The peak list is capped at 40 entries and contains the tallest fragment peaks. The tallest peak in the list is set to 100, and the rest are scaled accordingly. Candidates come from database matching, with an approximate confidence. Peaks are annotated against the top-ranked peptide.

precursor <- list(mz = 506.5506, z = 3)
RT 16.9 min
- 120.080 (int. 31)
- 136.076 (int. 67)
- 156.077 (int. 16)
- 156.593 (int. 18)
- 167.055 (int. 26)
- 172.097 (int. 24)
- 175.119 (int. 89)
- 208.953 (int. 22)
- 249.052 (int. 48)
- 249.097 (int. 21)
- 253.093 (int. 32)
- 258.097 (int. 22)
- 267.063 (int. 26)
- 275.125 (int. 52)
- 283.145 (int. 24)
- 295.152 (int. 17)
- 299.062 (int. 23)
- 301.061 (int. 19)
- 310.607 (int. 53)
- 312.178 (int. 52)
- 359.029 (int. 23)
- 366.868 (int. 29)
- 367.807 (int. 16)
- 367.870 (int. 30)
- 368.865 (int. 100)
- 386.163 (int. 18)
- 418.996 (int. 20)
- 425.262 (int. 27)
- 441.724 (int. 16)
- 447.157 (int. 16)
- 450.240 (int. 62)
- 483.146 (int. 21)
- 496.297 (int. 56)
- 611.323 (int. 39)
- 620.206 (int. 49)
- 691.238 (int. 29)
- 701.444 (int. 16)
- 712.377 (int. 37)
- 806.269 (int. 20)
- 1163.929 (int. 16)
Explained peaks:
  175.12 y1+ +R
  312.18 y2+ +H
  156.59 y2++
  425.26 y3+ +L
  496.30 y4+ +A
  611.32 y5+ +D
  712.38 y6+ +T
  275.13 b2+ +HH
  253.09 b4++ +DD
  620.21 b5+ +D
  310.61 b5++
  691.24 b6+ +A
  806.27 b7+ +D
  295.15 y2-NH3+
  483.15 internal-HDDD
Candidate sequences:
1. HHDDDADTDALHR [almost certain, 99%]
PTMs: none
Precursor mass error: +0.6 ppm
Matched intensity: 45%
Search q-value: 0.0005
From protein: N-terminal acetyltransferase B complex subunit NAA25 homolog (PTSG_11159, F2USL3)

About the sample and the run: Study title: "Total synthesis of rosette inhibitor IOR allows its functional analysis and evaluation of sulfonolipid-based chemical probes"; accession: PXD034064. Proteolysis was carried out with trypsin.